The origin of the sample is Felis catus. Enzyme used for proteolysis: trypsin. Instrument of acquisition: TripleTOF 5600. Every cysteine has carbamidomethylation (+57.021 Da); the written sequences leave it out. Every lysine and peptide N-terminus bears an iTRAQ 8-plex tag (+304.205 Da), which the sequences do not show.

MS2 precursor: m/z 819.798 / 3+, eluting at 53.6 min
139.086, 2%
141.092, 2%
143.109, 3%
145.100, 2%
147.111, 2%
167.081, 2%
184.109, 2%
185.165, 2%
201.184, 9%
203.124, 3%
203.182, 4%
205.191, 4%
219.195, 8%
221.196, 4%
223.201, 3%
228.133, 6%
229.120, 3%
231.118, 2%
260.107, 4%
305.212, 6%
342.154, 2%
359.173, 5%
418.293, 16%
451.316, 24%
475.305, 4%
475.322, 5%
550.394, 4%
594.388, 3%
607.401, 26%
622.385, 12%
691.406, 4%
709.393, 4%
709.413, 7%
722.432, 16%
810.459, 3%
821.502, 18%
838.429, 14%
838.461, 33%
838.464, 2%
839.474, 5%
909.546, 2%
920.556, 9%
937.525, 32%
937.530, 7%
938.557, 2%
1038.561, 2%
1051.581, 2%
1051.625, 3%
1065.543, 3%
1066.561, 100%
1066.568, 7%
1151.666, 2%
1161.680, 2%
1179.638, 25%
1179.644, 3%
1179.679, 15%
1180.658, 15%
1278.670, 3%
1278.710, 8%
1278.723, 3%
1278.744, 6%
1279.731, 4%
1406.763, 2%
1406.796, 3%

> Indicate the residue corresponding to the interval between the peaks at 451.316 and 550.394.
The separation is 99.078, consistent with valine (V) at residue mass 99.068.

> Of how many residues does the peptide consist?
17 residues long.

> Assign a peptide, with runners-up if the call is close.
LGFSEVELVQMVVDGVK (confidence 0.99)

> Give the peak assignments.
{"451.316": "y1", "550.394": "y2", "607.401": "y3", "722.432": "y4", "821.502": "y5", "920.556": "y6", "1051.625": "y7", "1179.679": "y8", "1278.744": "y9", "810.459": "y12++", "418.293": "b1", "475.322": "b2", "622.385": "b3", "709.413": "b4", "838.461": "b5", "937.530": "b6", "1066.568": "b7", "1179.644": "b8", "1278.723": "b9", "1406.796": "b10", "1161.680": "y8-H2O", "691.406": "b4-H2O", "594.388": "a3", "1151.666": "a8", "228.133": "internal VQ", "229.120": "internal EV", "231.118": "internal MV", "260.107": "internal QM", "359.173": "internal VQM", "305.212": "whole tag", "1279.731": "b9 isotope"}